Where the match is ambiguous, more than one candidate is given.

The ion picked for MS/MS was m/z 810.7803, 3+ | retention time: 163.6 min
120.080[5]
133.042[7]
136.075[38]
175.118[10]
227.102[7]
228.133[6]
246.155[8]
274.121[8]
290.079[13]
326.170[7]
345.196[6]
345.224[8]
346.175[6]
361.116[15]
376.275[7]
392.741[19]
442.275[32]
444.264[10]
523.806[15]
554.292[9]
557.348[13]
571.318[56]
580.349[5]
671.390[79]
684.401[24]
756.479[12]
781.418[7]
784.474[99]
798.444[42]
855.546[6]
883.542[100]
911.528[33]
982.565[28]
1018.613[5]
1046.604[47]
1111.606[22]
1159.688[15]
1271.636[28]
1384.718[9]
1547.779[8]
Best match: [TMT6plex]-DVLNLVYLC[Carbamidomethyl]EALNLPEVAR (0.99)
Mods: a TMT 6/10/11-plex tag on the N-terminus and carbamidomethylation on C9 | Matched intensity: 90% | Backbone bonds with an ion: 17 of 18 | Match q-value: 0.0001 | Protein: UDP-glucose 6-dehydrogenase (UGDH, A0ABI7YGM7)
Annotated peaks: imm C(cam) = 133.042; imm Y = 136.075; y1 = 175.118; internal PE = 227.102; internal LN = 228.133; y2 = 246.155; internal LC[Carbamidomethyl] = 274.121; internal C[Carbamidomethyl]E = 290.079; internal PEV = 326.170; b1 = 345.196; y3 = 345.224; internal C[Carbamidomethyl]EA = 361.116; b2 = 444.264; y5-NH3 = 554.292; b3 = 557.348; y5 = 571.318; b4 = 671.390; y6 = 684.401; a5 = 756.479; y7-NH3 = 781.418; b5 = 784.474; y7 = 798.444; a6 = 855.546; b6 = 883.542; y8 = 911.528; y9 = 982.565; a7 = 1018.613; b7 = 1046.604; y10 = 1111.606; b8 = 1159.688; y11 = 1271.636; y12 = 1384.718; y13 = 1547.779

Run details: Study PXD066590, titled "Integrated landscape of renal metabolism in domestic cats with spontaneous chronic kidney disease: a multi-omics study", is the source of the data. Sample source (organism): Felis catus. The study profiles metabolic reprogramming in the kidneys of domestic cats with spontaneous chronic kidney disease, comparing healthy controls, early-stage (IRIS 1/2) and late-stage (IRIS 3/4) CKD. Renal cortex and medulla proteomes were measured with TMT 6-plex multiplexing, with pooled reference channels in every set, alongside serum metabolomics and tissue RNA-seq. Experimental condition: material: kidney cortex. The proteins had been digested by trypsin. Acquisition instrument: Orbitrap Fusion Lumos.